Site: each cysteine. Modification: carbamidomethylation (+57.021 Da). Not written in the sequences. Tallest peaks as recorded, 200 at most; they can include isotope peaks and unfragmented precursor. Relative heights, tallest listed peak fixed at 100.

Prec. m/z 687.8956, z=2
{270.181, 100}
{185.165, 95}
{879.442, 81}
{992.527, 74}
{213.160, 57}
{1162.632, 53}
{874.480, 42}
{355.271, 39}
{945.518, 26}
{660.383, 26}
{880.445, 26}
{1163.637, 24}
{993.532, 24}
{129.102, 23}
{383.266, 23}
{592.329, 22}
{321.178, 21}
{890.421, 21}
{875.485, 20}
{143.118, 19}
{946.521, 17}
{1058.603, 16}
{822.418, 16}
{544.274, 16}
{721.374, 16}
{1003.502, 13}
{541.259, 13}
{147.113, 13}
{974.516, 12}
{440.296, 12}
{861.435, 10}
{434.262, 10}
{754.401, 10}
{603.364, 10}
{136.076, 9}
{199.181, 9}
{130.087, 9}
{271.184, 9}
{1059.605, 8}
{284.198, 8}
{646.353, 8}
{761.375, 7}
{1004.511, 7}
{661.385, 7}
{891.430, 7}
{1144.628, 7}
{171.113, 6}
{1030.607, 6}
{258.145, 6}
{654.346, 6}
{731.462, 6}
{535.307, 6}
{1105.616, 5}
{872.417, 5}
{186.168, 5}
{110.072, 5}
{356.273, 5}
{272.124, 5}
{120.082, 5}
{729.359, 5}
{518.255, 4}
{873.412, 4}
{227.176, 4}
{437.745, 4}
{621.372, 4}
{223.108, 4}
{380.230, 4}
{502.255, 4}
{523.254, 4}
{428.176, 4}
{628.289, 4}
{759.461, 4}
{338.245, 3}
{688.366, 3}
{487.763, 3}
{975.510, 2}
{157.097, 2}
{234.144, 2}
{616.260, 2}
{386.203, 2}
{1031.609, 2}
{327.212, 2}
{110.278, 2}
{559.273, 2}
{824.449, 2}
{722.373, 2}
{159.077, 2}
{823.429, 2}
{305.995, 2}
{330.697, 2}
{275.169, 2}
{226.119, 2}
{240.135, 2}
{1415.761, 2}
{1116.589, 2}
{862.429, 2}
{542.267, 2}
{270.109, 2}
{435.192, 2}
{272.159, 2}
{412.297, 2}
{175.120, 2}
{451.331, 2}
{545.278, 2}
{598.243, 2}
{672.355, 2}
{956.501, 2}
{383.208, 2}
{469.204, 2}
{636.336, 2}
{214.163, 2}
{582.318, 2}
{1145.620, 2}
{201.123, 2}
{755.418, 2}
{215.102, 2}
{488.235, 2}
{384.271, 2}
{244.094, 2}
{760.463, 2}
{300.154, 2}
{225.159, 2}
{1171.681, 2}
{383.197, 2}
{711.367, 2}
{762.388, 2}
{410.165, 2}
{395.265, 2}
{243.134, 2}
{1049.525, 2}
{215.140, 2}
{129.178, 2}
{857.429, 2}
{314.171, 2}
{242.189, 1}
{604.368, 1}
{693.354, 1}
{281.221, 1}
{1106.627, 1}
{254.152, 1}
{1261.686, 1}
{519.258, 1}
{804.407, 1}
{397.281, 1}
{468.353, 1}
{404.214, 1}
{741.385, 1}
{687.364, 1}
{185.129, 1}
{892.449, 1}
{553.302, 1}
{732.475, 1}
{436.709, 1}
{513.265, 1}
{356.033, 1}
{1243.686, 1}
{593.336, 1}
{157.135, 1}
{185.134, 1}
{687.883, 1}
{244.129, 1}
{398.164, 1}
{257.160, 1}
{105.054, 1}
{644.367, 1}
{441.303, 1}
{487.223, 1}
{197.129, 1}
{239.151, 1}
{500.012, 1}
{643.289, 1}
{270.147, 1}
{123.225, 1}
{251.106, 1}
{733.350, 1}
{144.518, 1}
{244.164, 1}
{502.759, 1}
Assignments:
- y1, 147.11
- y2, 234.14
- y3, 321.18
- y4, 434.26
- y5, 535.31
- y6, 592.33
- y7, 721.37
- y8, 822.42
- y9, 879.44
- y10, 992.53
- y11, 1105.62
- y12, 1162.63
- b2, 213.16
- b3, 270.18
- b4, 383.27
- y1-H2O, 129.10
- y1-NH3, 130.09
- y8-H2O, 804.41
- y9-H2O, 861.44
- y10-H2O, 974.52
- y10-H2O++, 487.76
- y12-H2O, 1144.63
- y13-H2O, 1243.69
- a2, 185.17
- a3, 242.19
- a4, 355.27
- internal-GI-CO, 143.12
- internal-VG, 157.10
- internal-GT, 159.08
- internal-GI, 171.11
- internal-TI-H2O, 197.13
- internal-II-CO, 199.18
- internal-IS, 201.12
- internal-TI, 215.14
- internal-II, 227.18
- internal-IGT-H2O, 254.15
- internal-IGT, 272.16
- internal-GII, 284.20
- a2 M+1, 186.17
- b2 M+1, 214.16
- b3 M+1, 271.18
- a4 M+1, 356.27
- b4 M+1, 384.27
- y6 M+1, 593.34
- y7 M+1, 722.37
- y8 M+1, 823.43
- y9 M+1, 880.45
- y10 M+1, 993.53
- y11 M+1, 1106.63
- y12 M+1, 1163.64
Call: IVGIIGTEGTISSK (0.99)
PTMs: none
Theoretical neutral mass: 1373.7766 Da
Explained intensity: 62%
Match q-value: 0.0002
Taxon: Clostridioides difficile
Order not shown by the fragments: I1-V2

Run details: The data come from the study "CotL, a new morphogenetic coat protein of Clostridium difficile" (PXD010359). Derived from Clostridioides difficile 630. Experimental condition: strain: 630; material: spores; extract: total spore proteins, urea 8 M. The peptides result from digestion with trypsin. Instrument: Q Exactive HF, HCD.